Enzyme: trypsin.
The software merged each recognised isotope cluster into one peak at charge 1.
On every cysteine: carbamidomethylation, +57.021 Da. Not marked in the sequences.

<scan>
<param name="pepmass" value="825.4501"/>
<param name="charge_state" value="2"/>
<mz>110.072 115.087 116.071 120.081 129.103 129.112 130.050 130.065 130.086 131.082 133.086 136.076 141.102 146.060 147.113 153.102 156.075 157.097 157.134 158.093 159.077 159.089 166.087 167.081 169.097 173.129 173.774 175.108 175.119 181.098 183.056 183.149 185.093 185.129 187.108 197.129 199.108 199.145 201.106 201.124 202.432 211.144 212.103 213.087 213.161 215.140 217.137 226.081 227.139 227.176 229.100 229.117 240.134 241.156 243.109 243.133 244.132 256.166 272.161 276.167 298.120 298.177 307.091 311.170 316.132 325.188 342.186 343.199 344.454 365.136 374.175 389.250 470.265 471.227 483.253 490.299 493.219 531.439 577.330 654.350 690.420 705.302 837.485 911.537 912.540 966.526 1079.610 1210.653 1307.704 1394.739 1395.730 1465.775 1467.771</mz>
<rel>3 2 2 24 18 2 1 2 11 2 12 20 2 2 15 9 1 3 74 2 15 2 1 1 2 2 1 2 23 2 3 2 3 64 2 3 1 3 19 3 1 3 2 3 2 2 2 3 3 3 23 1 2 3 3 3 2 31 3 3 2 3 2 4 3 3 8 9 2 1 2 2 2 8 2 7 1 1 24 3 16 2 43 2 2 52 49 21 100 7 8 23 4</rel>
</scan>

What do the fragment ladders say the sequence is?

In neutral form, the 2+ precursor at m/z 825.4501 has a mass of 1648.886 Da.

Series: y; read from: C-terminus; start: water plus a proton (19.018):
y1 175.119: +156.101 = R
y2 276.167: +101.048 = T
y3 389.250: +113.083 = L/I
y4 490.299: +101.049 = T
y5 577.330: +87.031 = S
y6 690.420: +113.090 = L/I
y7 837.485: +147.065 = F
y8 966.526: +129.041 = E
y9 1079.610: +113.084 = L/I
y10 1210.653: +131.043 = M
y11 1307.704: +97.051 = P
y12 1394.739: +87.035 = S
y13 1465.775: +71.036 = A
Last y ion to MH+: 184.12 = perhaps A + L/I (order unknown)

b ladder, read from the N-terminal end, beginning with a proton (1.007):
b2 185.129: +184.122 = perhaps A + L/I (order unknown)
b3 256.166: +71.037 = A
b4 343.199: +87.033 = S

Together the steps give [184.122 Da]ASPMLEFLSTLTR, with each open stretch written as its mass. Mass does not tell L from I, so L stands for either.

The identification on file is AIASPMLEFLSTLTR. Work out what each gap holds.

- AI: calculated 184.121, observed 184.122
Peptide mass: 1648.886 Da (calculated).

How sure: almost certain
Peaks accounted for:
- y_11, 1307.704
- a_2, 157.134
- b_2, 185.129
- y_8, 966.526
- y_9, 1079.610
- y_7, 837.485
- b_3, 256.166
- immonium F, 120.081
- y_5, 577.330
- int. PM, 229.100
- y_1, 175.119
- y_13, 1465.775
- y_10, 1210.653
- int. PM-CO, 201.106
- y_6, 690.420
- int. AS, 159.077
- b_4, 343.199
- y_12 M+1, 1395.730
- int. PML, 342.186
- int. PMLE, 471.227
- y_12, 1394.739
- y_4, 490.299
- int. IAS, 272.161
- int. SP, 185.093
- y_2, 276.167
- y_11(2+), 654.350
- int. SP-CO, 157.097
- int. SPM, 316.132
- int. LE, 243.133
- int. LS, 201.124
- b_4-H2O, 325.188
- int. TL-H2O, 197.129
- int. TL, 215.140
- int. MLE, 374.175
- int. SPM-H2O, 298.120
- y_3, 389.250
- int. AS-CO, 131.082
- int. LS-CO, 173.129
- y_1-NH3, 158.093
- int. SP-H2O, 167.081